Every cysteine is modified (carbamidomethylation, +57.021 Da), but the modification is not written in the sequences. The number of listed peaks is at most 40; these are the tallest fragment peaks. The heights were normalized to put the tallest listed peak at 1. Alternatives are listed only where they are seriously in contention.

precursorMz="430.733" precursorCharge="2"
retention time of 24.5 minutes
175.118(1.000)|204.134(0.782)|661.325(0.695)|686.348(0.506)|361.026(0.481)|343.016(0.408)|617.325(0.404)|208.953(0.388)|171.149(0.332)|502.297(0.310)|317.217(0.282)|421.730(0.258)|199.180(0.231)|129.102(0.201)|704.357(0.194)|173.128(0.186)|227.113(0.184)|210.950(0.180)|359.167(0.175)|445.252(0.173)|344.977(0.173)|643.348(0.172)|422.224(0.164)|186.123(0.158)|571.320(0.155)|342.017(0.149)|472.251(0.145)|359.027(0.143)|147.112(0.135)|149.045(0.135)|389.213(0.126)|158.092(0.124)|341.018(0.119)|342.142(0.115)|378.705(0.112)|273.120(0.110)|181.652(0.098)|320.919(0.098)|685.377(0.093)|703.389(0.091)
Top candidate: SRDLVDR
Confidence in the match: secure
Lower-ranked matches: n/a
Molecular formula: C34H61N13O13
Theoretical neutral mass: 859.4512 Da
Explained intensity: 37%
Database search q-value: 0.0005
Observed mass: 859.451 Da
Fragment annotation:
175.118(1.000) <y1+>|204.134(0.782) <n/a>|661.325(0.695) <n/a>|686.348(0.506) <b6+>|361.026(0.481) <n/a>|343.016(0.408) <n/a>|617.325(0.404) <y5+>|208.953(0.388) <n/a>|171.149(0.332) <n/a>|502.297(0.310) <y4+>|317.217(0.282) <n/a>|421.730(0.258) <prec-H2O++>|199.180(0.231) <n/a>|129.102(0.201) <n/a>|704.357(0.194) <n/a>|173.128(0.186) <n/a>|227.113(0.184) <b2-NH3+>|210.950(0.180) <n/a>|359.167(0.175) <b3+>|445.252(0.173) <n/a>|344.977(0.173) <n/a>|643.348(0.172) <n/a>|422.224(0.164) <n/a>|186.123(0.158) <n/a>|571.320(0.155) <b5+>|342.017(0.149) <n/a>|472.251(0.145) <b4+>|359.027(0.143) <n/a>|147.112(0.135) <n/a>|149.045(0.135) <n/a>|389.213(0.126) <y3+>|158.092(0.124) <y1-NH3+>|341.018(0.119) <n/a>|342.142(0.115) <b3-NH3+>|378.705(0.112) <y6-NH3++>|273.120(0.110) <y2-NH3+>|181.652(0.098) <n/a>|320.919(0.098) <n/a>|685.377(0.093) <n/a>|703.389(0.091) <n/a>

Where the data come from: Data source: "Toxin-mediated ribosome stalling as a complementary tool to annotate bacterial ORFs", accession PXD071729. The specimen is from Mycobacterium tuberculosis H37Rv. Digestion enzyme: trypsin. Instrument: Orbitrap Eclipse.